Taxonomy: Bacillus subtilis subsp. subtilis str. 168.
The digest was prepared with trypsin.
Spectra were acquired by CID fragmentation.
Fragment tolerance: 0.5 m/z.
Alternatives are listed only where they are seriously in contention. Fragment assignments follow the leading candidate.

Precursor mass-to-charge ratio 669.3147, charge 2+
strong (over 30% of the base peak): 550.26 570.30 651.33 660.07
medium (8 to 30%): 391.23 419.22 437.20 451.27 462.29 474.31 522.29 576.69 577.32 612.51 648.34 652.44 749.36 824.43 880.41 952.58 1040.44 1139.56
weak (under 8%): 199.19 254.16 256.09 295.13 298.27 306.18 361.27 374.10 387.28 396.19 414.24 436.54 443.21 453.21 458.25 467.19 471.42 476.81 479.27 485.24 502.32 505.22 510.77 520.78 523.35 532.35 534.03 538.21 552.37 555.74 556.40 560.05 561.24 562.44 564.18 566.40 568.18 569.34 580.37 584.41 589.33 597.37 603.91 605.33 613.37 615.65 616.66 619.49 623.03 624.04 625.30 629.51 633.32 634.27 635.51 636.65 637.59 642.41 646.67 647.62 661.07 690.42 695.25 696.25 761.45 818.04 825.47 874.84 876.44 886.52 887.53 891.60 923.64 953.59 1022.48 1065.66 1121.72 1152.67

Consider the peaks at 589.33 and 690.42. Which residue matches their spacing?
Peak-to-peak difference 101.09; matches threonine (T), residue mass 101.05.

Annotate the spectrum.
361.27 (y3 +GER), 462.29 (y4 +T), 577.32 (y5 +D), 648.34 (y6 +A), 749.36 (y7 +T), 880.41 (y8 +M), 1040.44 (y9 +C[Carbamidomethyl]), 1139.56 (y10 +V), 570.30 (y10++), 199.19 (b2 +VV), 298.27 (b3 +V), 458.25 (b4 +C[Carbamidomethyl]), 589.33 (b5 +M), 690.42 (b6 +T), 761.45 (b7 +A), 876.44 (b8 +D), 1022.48 (y9-H2O), 660.07 (p-H2O++)

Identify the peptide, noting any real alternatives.
VVVC[Carbamidomethyl]MTADTGER
Reliability: 99%

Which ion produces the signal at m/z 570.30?
That peak, m/z 570.30, is y10++: the last 10 residues (VCMTADTGER), charge 2+.

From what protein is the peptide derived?
Probable cysteine synthase (ytkP, O34476), residues 290 to 301.